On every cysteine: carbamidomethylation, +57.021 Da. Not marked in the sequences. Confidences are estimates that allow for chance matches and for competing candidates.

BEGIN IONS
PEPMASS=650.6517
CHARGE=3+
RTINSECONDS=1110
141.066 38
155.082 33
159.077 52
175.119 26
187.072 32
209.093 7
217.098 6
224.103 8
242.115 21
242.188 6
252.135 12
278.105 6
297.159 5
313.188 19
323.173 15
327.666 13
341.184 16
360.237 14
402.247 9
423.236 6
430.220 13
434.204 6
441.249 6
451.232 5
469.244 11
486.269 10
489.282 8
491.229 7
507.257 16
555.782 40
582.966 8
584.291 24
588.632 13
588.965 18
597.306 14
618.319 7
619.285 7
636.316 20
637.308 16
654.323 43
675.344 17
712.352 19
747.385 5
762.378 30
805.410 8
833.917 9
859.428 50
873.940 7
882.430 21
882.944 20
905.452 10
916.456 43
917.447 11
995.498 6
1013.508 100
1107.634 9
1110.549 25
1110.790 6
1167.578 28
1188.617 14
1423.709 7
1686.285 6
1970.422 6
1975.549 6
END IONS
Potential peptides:
#1 GEPGSVGAQGPPGPSGEEGKR, probability 0.99
Formula: C80H128N26O31; Cleavages seen: 15 of 20; Neutral mass: 1948.933 Da; Residues whose order the peaks leave open: G1-E2, S5-V6, G7-Q9, G19-K20
Fragment ions: 1013.51: y(10); 159.08: a(2); 859.43: y(8); 916.46: y(9); 555.78: y(11)++; 155.08: internal PG; 187.07: b(2); 762.38: y(7); 1167.58: y(12); 175.12: y(1); 1110.55: y(11); 584.29: y(12)++; 242.12: internal PGS; 882.43: y(19)++; 712.35: y(15)++; 588.97: y(19)+++ M+1; 675.34: y(6); 341.18: internal PGSV; 507.26: y(10)++; 360.24: y(3); 588.63: y(19)+++; 430.22: y(8)++; 252.14: internal GPP; 469.24: internal PGSVGA; 833.92: y(18)++; 224.10: internal PGS-H2O; 805.41: y(17)++; 489.28: y(4); 873.94: y(19)-NH3++; 1423.71: y(15); 618.32: y(5); 995.50: y(10)-H2O

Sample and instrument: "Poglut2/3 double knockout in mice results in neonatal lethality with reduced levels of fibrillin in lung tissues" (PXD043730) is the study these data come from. The sample originates from Mus musculus. Digestion was done with trypsin. Which instrument and fragmentation? Q Exactive and HCD.